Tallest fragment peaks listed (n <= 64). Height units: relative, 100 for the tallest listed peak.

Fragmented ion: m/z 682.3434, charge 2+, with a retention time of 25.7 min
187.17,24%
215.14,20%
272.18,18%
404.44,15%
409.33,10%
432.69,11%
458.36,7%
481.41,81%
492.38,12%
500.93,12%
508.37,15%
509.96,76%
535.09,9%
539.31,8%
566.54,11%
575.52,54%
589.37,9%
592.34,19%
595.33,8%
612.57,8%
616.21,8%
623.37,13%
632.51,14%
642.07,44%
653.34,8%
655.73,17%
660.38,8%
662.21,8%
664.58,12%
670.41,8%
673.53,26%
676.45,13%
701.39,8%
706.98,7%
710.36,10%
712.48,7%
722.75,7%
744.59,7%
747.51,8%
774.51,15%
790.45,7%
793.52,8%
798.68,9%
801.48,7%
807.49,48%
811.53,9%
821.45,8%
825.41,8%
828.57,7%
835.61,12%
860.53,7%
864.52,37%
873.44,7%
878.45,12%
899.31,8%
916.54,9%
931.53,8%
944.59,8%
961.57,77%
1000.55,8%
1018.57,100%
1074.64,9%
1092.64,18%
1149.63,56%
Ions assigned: y2 = 272.18, y3 = 409.33, y4 = 508.37, y5 = 623.37, y6 = 710.36, y7 = 807.49, y7++ = 404.44, y8 = 864.52, y9 = 961.57, y9++ = 481.41, y10 = 1018.57, y10++ = 509.96, y11 = 1149.63, y11++ = 575.52, b2 = 215.14, b11 = 1092.64, b12++ = 595.33, y7-NH3 = 790.45, y9-NH3 = 944.59, y10-H2O = 1000.55, b6-H2O = 539.31, b11-H2O = 1074.64, a2 = 187.17, a9 = 828.57, p-H2O++ = 673.53
Match: TLMGPGPSDVHPR (0.99)
Molecular formula: C58H94N18O18S | Calculated mass: 1362.6714 Da | Precursor error: +0.6 ppm | Matched intensity: 65% | Bonds covered: 11 of 12 | Measured neutral mass: 1362.672 Da | Residues whose order the peaks leave open: T1-L2

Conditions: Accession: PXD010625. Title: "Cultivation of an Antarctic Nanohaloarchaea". Sample conditions: run type: fraction series; organism: Candidatus Nanohaloarchaeum antarcticus with Halorubrum lacusprofundi (enrichment co-culture); material: cells (whole cell protein extract); extract: SDS-PAGE gel slice, in-gel trypsin digest; fraction: gel slice 52-95 kDa. The peptides come from proteins digested with trypsin. Instrument used: Orbitrap Fusion Lumos. MS2 resolution: low (0.5 m/z tolerance).